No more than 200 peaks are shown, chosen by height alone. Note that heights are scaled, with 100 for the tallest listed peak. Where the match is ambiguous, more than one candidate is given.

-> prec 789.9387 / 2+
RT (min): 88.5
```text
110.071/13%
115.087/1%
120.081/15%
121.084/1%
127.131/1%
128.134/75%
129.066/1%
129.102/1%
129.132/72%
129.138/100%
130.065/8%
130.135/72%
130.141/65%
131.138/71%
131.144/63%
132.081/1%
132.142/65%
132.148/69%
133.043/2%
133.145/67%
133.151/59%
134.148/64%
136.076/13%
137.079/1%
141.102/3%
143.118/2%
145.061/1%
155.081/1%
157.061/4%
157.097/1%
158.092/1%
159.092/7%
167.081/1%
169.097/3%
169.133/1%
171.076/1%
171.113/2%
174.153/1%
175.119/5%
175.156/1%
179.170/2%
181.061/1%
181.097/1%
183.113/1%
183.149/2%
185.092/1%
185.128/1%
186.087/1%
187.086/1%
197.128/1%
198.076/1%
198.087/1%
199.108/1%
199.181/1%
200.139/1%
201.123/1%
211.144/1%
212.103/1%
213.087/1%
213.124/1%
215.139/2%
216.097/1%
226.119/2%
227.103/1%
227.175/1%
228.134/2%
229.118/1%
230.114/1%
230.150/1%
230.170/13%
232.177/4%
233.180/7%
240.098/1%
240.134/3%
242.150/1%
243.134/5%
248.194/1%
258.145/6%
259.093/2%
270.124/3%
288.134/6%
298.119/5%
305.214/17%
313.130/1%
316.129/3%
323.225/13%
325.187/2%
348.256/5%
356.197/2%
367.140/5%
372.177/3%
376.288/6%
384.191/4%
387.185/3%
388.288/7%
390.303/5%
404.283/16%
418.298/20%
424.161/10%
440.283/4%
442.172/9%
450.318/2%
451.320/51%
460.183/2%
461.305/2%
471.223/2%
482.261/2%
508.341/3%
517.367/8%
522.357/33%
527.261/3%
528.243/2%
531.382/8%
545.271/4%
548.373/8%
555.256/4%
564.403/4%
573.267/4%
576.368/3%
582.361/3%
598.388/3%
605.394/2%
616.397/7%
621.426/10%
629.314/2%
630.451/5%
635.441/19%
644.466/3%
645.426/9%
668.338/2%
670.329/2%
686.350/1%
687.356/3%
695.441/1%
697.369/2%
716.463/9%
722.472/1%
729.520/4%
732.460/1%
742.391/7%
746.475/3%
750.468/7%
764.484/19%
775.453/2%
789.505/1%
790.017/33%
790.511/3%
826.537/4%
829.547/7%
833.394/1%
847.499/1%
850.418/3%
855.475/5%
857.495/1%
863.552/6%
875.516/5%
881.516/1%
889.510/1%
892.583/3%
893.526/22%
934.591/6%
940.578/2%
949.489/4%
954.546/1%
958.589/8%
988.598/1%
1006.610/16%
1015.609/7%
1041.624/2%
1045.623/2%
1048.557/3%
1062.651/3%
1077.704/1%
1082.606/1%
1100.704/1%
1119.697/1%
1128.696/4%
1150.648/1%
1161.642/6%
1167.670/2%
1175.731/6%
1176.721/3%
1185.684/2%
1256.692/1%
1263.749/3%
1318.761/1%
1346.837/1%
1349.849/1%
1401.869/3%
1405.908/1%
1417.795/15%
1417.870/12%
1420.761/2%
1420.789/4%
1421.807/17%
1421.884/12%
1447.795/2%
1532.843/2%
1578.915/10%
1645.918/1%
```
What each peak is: y1 +K(tmtpro) 451.320 | y2 +A 522.357 | y3 +L 635.441 | y4 +E 764.484 | y5 +E 893.526 | y6 +L 1006.610 | y7 +L 1119.697 | y9 +SG 1263.749 | b2 +EW 316.129 | b4 +SG 460.183 | b5 +L 573.267 | b6 +L 686.350 | y4-H2O 746.475 | y5-H2O 875.516 | y6-H2O 988.598 | b2-H2O 298.119 | b4-H2O 442.172 | b5-H2O 555.256 | b6-H2O 668.338 | a2 288.134 | a5 545.271 | internal SGL-H2O 240.134 | internal SGL 258.145 | internal LEE 372.177 | imm W 159.092 | intact tag 305.214 | reporter 127.131 | reporter 128.134 | reporter 129.132 | reporter 129.138 | reporter 130.135 | reporter 130.141 | reporter 131.138 | reporter 131.144 | reporter 132.142 | reporter 132.148 | reporter 133.145 | reporter 133.151 | reporter 134.148
Sequences that fit: {"EWSGLLEELAK(tmtpro)": 0.99}
Intensity explained: 64% | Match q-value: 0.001 | Protein match: ATP-dependent 6-phosphofructokinase, platelet type (Pfkp, P47860) | Position in protein: 140-150 | Neutral mass: 1577.863 Da | Residues the ladder does not order: E1-W2, S3-G4

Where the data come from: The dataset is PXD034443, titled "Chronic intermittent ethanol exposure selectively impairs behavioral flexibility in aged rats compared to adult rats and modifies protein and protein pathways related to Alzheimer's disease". organism=Rattus norvegicus. Recorded for this sample: material: hippocampus; time: aged (70 weeks old at start); tmt mix: ethanol gavage and water gavage rats; fraction: 19. Proteolysis was carried out with trypsin. Run on Q Exactive HF.